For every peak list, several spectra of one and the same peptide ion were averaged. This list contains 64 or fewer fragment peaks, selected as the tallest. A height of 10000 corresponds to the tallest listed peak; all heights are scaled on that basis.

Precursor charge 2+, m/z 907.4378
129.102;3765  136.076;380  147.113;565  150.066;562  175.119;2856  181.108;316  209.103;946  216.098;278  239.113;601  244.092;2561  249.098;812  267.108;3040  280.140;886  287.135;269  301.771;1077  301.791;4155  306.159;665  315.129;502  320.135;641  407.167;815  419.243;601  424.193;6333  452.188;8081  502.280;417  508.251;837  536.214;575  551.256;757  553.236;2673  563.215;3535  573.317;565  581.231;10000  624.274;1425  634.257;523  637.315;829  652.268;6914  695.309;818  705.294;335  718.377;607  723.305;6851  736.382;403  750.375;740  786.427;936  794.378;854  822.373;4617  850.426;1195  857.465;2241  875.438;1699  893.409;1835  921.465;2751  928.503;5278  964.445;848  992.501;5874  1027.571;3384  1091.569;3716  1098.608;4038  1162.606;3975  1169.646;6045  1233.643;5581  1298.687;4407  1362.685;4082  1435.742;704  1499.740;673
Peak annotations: y(1) +R = 175.119, y(2) +M = 306.159, y(3) +L = 419.243, y(5) +AM[Oxidation] = 637.315, y(6) +V = 736.382, y(7) +N = 850.426, y(8) +A = 921.465, y(9) +A = 992.501, y(10) +V = 1091.569, y(11) +A = 1162.606, y(12) +A = 1233.643, y(13) +E = 1362.685, y(14) +H = 1499.740, y(14)^2 = 750.375, b(3) +GDA = 244.092, b(4) +A = 315.129, b(5) +H = 452.188, b(6) +E = 581.231, b(7) +A = 652.268, b(8) +A = 723.305, b(9) +V = 822.373, b(10) +A = 893.409, b(11) +A = 964.445, y(4)-CH4SO = 502.280, y(5)-CH4SO = 573.317, y(7)-CH4SO = 786.427, y(8)-CH4SO = 857.465, y(9)-CH4SO = 928.503, y(10)-CH4SO = 1027.571, y(11)-CH4SO = 1098.608, y(12)-CH4SO = 1169.646, y(13)-CH4SO = 1298.687, y(14)-CH4SO = 1435.742, y(14)-CH4SO^2 = 718.377, b(6)-H2O = 563.215, b(7)-H2O = 634.257, b(8)-H2O = 705.294, a(3) = 216.098, a(4) = 287.135, a(5) = 424.193, a(6) = 553.236, a(7) = 624.274, a(8) = 695.309, a(9) = 794.378, precursor-CH4SO^2 = 875.438, internal AH-CO = 181.108, internal AH = 209.103, internal HE-CO = 239.113, internal HE-H2O = 249.098, internal HE = 267.108, internal AAH = 280.140
First choice: GDAAHEAAVAANVAM[Oxidation]LMR
ID confidence: 0.95
Other candidates: none
PTMs: oxidation on M15; Monoisotopic mass: 1812.8611 Da; Share of listed intensity explained: 90%; Backbone bonds with an ion: 14 of 17; From protein: Bifunctional protein TrpGD (trpGD, P00904); Species: Escherichia coli

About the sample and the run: Organism of origin: Escherichia coli. Method used for fragmentation: HCD.